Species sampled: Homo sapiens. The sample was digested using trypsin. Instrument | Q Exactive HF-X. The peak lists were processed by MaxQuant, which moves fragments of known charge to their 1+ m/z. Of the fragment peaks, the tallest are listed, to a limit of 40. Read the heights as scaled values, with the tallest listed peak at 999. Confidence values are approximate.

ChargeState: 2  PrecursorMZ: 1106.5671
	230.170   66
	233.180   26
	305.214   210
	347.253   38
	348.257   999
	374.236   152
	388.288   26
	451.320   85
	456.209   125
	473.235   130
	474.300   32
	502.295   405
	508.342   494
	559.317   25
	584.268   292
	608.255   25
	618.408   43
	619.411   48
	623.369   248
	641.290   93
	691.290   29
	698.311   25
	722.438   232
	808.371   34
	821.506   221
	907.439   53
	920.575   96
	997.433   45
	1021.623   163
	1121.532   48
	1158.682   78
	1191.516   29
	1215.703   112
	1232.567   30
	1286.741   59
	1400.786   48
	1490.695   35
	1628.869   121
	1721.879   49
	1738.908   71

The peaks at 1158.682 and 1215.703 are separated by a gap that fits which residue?
The gap is 57.021, which matches glycine (G), residue mass 57.021.

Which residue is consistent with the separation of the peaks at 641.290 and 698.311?
The two peaks differ by 57.021; this matches glycine (G), residue mass 57.021.

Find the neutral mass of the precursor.
Using (m/z − 1.00728) × 2, the mass is 2211.120 Da.

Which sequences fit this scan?
1) [+304.2071]-C[+47.9847]QGGNNAGHTVVVDGK[+304.2071] (prob. 90%)

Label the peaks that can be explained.
451.320 = y1 +K[+304.2071] | 508.342 = y2 +G | 623.369 = y3 +D | 722.438 = y4 +V | 821.506 = y5 +V | 920.575 = y6 +V | 1021.623 = y7 +T | 1158.682 = y8 +H | 1215.703 = y9 +G | 1286.741 = y10 +A | 1400.786 = y11 +N | 1628.869 = y14 +GGN | 456.209 = b1 +[+304.2071]-C[+47.9847] | 584.268 = b2 +Q | 641.290 = b3 +G | 698.311 = b4 +G | 997.433 = b7 +NNA | 1191.516 = b9 +GH | 1490.695 = b12 +TVV | 1738.908 = y15-H2O | 305.214 = whole tag